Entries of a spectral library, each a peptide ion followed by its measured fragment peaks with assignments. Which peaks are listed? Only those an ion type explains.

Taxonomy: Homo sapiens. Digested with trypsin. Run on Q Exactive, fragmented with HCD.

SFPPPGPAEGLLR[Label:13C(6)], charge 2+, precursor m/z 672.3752
120.082:189 "immonium F"
127.088:34 "int. PG-CO"
155.082:38 "int. PG"
167.119:45 "int. PP-CO"
171.114:28 "int. GL"
181.139:82 "y1"
195.114:87 "int. PP"
207.113:165 "a2"
235.109:61 "b2"
381.235:55 "y7++"
458.271:201 "y9++"
464.328:50 "y4"
506.799:999 "y10++"
555.326:708 "y11++"
593.376:30 "y5"
761.454:58 "y7"
818.482:57 "y8"
915.542:383 "y9"
1012.593:282 "y10"
Match confidence: 99%

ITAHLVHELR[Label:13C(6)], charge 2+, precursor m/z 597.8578
110.072:899 "immonium H"
181.108:140 "int. AH-CO"
181.140:285 "y1"
187.145:380 "a2"
197.130:212 "b2-H2O"
209.104:337 "int. AH"
215.141:173 "b2"
251.151:198 "int. HL"
294.224:563 "y2"
310.154:131 "int. TAH"
322.191:162 "int. AHL"
395.242:269 "a4"
423.237:335 "b4"
455.273:835 "y7++"
490.790:399 "y8++"
541.315:571 "y9++"
560.326:583 "y4"
659.394:999 "y5"
772.480:876 "y6"
Match confidence: 99%

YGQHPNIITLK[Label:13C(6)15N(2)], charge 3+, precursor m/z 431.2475
101.071:41 "immonium Q"
110.072:289 "immonium H"
136.076:999 "immonium Y"
137.117:121 "y1-H2O"
155.127:217 "y1"
186.088:26 "int. GQ"
199.181:41 "int. II-CO"
212.104:57 "int. PN"
227.176:25 "int. II"
228.135:34 "int. NI"
268.212:66 "y2"
323.147:100 "int. GQH"
325.188:65 "int. PNI"
369.258:88 "y3"
403.766:58 "y7++"
438.271:34 "int. PNII"
458.215:32 "a4"
472.296:121 "y8++"
482.342:41 "y4"
486.208:27 "b4"
564.836:135 "y10++"
577.416:82 "y5-H2O"
709.468:34 "y6"
806.522:231 "y7"
810.383:33 "b7"
Match confidence: 99%

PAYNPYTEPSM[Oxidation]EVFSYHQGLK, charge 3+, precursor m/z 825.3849
102.056:116 "immonium E"
110.072:248 "immonium H"
120.081:228 "immonium F"
129.102:117 "y1-H2O"
136.076:464 "immonium Y"
141.103:469 "a2"
147.113:170 "y1"
169.098:999 "b2"
233.130:139 "int. PY-CO"
250.121:132 "int. YN-CO"
261.125:176 "int. PY"
278.115:160 "int. YN"
317.218:185 "y3"
332.161:332 "b3"
344.158:126 "int. PYT-H2O"
362.170:152 "int. PYT"
418.208:113 "a4"
445.277:204 "y4"
446.205:667 "b4"
461.170:246 "int. EPSM[Oxidation]"
491.217:160 "int. PYTE"
560.243:135 "int. PSM[Oxidation]EV"
582.338:273 "y5"
706.319:131 "b6"
745.397:200 "y6"
769.869:147 "y13++"
770.367:250 "y13++ 13C"
789.351:111 "b7-H2O"
832.431:397 "y7"
918.392:195 "b8-H2O"
919.381:131 "b8-NH3"
936.410:456 "b8"
979.500:738 "y8"
1006.459:170 "y17-NH3++"
1014.964:163 "y17++"
1078.558:219 "y9"
1207.601:226 "y10"
Match confidence: 99%

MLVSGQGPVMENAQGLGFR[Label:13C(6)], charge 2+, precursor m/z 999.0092
101.072:137 "immonium Q"
104.054:96 "immonium M"
120.081:90 "immonium F"
155.083:74 "int. GP"
169.134:81 "int. PV-CO"
181.140:131 "y1"
186.088:86 "int. GQ"
187.108:153 "int. VS"
197.129:82 "int. PV"
217.137:661 "a2"
228.134:64 "int. GLG"
245.133:904 "b2"
254.152:84 "int. GPV"
273.119:160 "int. SGQ"
330.141:88 "int. SGQG"
344.200:254 "b3"
372.188:77 "int. VSGQ"
385.232:361 "y3"
431.228:66 "b4"
555.337:452 "y5"
656.311:69 "b7-NH3"
673.327:70 "b7"
683.388:158 "y6"
754.432:199 "y7"
818.900:68 "y16-NH3++"
868.481:357 "y8"
1128.559:450 "y10"
1227.612:67 "y11"
1324.679:660 "y12"
1381.703:999 "y13"
1492.723:114 "y14-NH3"
1509.748:79 "y14"
1566.770:203 "y15"
1567.773:227 "y15 13C"
1653.829:221 "y16"
1654.829:264 "y16 13C"
Match confidence: 99%